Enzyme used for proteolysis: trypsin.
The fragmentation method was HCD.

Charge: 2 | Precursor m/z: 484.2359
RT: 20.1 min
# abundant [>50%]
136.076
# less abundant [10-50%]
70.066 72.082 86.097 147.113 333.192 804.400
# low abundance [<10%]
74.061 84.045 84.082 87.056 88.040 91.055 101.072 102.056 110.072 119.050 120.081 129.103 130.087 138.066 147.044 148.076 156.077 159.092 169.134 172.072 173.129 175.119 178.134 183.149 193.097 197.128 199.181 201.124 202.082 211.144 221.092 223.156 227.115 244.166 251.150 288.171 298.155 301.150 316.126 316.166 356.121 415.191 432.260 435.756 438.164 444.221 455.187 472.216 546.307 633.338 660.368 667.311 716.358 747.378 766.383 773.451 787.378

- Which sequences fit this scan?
  YGNSNVWK, 99%

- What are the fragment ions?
  72.082,imm. V
84.082,imm. K-NH3
87.056,imm. N
129.103,y1-H2O
130.087,y1-NH3
136.076,imm. Y
147.113,y1
159.092,imm. W
172.072,internal-GN
193.097,a2
202.082,internal-NS
221.092,b2
301.150,internal-SNV
316.126,internal-NSN
316.166,y2-NH3
333.192,y2
415.191,internal-NSNV
432.260,y3
546.307,y4
633.338,y5
747.378,y6
787.378,y7-NH3
804.400,y7

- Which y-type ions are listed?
  y1, y2, y3, y4, y5, y6 and y7.